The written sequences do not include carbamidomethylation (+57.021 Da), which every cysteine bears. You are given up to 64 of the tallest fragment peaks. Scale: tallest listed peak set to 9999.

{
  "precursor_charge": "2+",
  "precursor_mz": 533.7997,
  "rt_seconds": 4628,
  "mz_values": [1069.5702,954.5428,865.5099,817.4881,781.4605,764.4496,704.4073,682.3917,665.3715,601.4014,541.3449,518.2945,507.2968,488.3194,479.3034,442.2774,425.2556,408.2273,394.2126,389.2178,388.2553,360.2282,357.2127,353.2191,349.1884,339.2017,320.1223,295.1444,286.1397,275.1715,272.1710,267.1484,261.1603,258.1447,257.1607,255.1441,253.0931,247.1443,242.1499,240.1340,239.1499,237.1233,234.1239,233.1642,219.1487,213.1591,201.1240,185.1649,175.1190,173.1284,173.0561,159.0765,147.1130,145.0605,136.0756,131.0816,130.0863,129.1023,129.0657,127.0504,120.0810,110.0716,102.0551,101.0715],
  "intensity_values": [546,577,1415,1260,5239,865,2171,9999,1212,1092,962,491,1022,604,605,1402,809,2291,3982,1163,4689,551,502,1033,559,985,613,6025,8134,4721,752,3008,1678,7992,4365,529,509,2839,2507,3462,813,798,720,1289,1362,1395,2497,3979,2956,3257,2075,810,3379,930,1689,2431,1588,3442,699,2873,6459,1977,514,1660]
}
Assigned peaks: 682.3917 y_5, 286.1397 b_3, 258.1447 a_3, 120.0810 imm(F), 781.4605 y_6, 275.1715 y_2, 388.2553 y_3, 257.1607 y_2-H2O, 394.2126 int. VFF, 129.1023 y_1-H2O, 147.1130 y_1, 408.2273 int. FFL, 173.0561 b_2, 101.0715 imm(Q), 130.0863 y_1-NH3, 665.3715 y_5-NH3, 389.2178 int. FLQ, 507.2968 int. IVFF, 145.0605 a_2, 360.2282 int. IVF, 518.2945 y_4-NH3
Best match: GDIVFFLQK
Confidence in the match: confident, 99%
Molecular formula: C52H79N11O13 | Calculated mass: 1065.5859 Da | Error: -1.0 ppm | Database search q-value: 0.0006 | Organism: Homo sapiens | Order taken from the database: G1-D2

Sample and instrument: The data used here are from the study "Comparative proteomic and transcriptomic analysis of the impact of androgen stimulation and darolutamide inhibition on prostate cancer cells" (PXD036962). Taxon: Homo sapiens. Cleavage enzyme: trypsin. Instrument and fragmentation method: Q Exactive Plus, HCD.